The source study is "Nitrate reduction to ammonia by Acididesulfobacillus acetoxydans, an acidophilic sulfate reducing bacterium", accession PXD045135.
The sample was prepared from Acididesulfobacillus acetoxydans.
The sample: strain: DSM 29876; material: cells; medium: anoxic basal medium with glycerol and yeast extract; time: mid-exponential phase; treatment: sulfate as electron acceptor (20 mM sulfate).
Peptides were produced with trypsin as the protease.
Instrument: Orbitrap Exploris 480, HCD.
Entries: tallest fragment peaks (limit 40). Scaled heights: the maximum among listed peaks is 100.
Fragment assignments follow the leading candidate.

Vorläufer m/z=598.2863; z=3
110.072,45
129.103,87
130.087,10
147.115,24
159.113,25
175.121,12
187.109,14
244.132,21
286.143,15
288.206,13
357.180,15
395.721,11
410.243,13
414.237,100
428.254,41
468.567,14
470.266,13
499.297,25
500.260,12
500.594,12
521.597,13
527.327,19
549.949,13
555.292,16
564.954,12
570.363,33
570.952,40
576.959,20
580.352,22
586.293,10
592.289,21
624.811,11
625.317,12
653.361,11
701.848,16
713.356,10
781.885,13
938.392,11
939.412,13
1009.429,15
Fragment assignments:
mz,ion
129.103,y1-H2O
110.072,H immonium
147.115,y1
592.289,precursor-H2O+++
576.959,precursor-CH4SO+++
521.597,y12+++
781.885,y12++
395.721,y6++
713.356,y11++
130.087,y1-NH3
Best match: ETHLM(+15.99)M(+15.99)LDHYSQKK
Est. probability: 90%
PTMs: oxidation on M5 and oxidation on M6
Molecular formula: C76H121N21O25S2
Theoretical neutral mass: 1791.8284 Da
Precursor mass error: +4.8 ppm
Intensity explained: 30%
Backbone bonds with an ion: 4 of 13
Protein: Aldehyde dehydrogenase B (DEACI_0771, A0A8S0WW96)
Location: 464-477